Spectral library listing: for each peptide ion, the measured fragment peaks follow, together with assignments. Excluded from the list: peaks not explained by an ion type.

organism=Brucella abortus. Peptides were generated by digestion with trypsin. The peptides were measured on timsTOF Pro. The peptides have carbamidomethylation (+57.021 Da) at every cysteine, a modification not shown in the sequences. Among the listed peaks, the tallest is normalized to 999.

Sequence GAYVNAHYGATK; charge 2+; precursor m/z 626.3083
292.127	122	b3
319.197	83	y3
376.221	133	y4
377.180	64	int YVN
391.196	217	b4
431.215	102	y8++
539.282	413	y5
553.769	205	y10-NH3++
562.277	394	y10++
617.800	166	precursor-NH3++
676.344	242	y6
747.382	470	y7
843.411	130	y8-H2O
848.404	45	a8
861.418	864	y8
876.394	75	b8
960.491	600	y9
1123.554	999	y10
Reliability: 0.99

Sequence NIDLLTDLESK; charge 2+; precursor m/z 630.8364
343.162	307	b3
456.243	97	b4
508.265	156	y9-H2O++
591.296	452	y5
621.838	134	precursor-H2O++
653.352	127	b6-NH3
692.354	685	y6
805.441	307	y7
918.516	189	y8
1033.542	999	y9
Reliability: 0.99